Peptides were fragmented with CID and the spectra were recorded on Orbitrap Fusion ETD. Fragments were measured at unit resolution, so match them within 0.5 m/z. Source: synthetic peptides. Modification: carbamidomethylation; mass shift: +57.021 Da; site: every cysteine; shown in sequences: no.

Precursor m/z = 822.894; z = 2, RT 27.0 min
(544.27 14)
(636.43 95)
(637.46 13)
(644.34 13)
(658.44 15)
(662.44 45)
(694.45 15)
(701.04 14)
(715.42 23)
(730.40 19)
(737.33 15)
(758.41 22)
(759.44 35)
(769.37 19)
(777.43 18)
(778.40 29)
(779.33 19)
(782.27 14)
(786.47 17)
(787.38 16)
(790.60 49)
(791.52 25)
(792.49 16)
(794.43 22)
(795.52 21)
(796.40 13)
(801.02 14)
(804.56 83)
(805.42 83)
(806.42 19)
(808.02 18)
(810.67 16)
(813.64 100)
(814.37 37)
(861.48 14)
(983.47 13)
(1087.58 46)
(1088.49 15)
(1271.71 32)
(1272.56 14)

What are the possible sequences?
EDEPSPEAQPIAAYK 99%

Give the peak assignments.
544.27 y10²⁺
636.43 y12²⁺
644.34 y6-H2O
662.44 y6
701.04 y13²⁺
758.41 y14²⁺
790.60 y7
791.52 y7 isotope
813.64 precursor-H2O²⁺
861.48 y8
983.47 b9
1087.58 y10
1088.49 y10 isotope
1271.71 y12
1272.56 y12 isotope

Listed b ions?
b9.

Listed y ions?
y6, y7, y8, y10, y12, y13 and y14.

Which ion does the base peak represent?
The identity of the m/z 813.64 peak is precursor-H2O²⁺: the whole peptide after loss of water.